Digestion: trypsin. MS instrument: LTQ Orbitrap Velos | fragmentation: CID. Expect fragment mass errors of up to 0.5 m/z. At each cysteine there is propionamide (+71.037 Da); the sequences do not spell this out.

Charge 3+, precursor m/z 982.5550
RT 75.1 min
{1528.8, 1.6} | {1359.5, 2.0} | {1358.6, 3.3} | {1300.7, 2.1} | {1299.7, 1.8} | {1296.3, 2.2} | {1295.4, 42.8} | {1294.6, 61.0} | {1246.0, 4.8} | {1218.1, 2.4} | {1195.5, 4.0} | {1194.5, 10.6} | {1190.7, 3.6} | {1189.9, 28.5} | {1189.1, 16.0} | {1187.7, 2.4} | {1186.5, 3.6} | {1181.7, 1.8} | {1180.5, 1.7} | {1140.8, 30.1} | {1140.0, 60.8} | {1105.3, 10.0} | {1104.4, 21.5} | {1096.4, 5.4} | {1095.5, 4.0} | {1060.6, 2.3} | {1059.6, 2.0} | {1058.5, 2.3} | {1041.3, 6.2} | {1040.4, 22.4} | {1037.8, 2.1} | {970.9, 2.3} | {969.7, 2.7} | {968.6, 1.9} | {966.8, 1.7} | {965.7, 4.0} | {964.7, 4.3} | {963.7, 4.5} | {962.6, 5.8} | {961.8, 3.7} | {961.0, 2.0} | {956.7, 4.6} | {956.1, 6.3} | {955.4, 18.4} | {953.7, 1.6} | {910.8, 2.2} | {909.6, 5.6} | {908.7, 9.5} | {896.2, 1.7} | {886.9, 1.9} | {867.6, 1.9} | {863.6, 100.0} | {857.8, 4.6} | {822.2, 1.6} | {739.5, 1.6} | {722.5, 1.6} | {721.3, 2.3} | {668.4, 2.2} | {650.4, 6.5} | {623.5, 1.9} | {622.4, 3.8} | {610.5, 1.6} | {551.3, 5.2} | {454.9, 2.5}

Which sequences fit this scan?
- ETGAPLVAQLGPGILTQIYDGIQRPLPK	0.99

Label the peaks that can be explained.
454.9 = y8++, 551.3 = b6-H2O, 668.4 = b7, 863.6 = y24+++, 908.7 = y8, 909.6 = y8 M+1, 955.4 = y17++, 1037.8 = b11, 1040.4 = y19++, 1104.4 = y20++, 1140.0 = y21++, 1186.5 = y10, 1187.7 = y10 M+1, 1189.1 = y22++, 1246.0 = y23++, 1294.6 = y24++, 1358.6 = y26++

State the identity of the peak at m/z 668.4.
m/z: 668.4 | Ion: b7 | Description: the first 7 residues (ETGAPLV), charge 1+

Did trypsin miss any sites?
None were missed.